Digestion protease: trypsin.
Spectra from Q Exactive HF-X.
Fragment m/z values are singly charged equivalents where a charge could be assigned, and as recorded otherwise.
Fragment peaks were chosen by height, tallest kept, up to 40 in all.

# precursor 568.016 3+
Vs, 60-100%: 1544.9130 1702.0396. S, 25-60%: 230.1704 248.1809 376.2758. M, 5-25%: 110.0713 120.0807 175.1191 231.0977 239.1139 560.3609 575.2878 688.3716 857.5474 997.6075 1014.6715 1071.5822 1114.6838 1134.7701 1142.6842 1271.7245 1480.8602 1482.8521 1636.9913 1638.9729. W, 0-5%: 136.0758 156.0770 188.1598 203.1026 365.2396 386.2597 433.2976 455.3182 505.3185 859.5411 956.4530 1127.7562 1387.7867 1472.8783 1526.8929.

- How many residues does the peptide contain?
  Number of residues: 9.

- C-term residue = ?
  Residue: lysine (K).

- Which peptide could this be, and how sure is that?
  [+229.1629]-SEEIPK[+229.1629]PSK[+229.1629]
P(correct): 98%

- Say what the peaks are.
  376.28 = y1, 560.36 = y3, 1014.67 = y5, 1127.76 = y6, 575.29 = b3, 688.37 = b4, 1142.68 = b6, 1114.68 = a6, 1702.04 = p, 230.17 = tag ion

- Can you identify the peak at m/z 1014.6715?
  m/z 1014.6715 is due to y5, that is, the last 5 residues (PKPSK), charge 1+.

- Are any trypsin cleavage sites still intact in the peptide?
  None were missed.

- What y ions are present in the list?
  y1, y3, y5 and y6.

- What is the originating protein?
  Pirin (PIR, O00625), residues 136 to 144.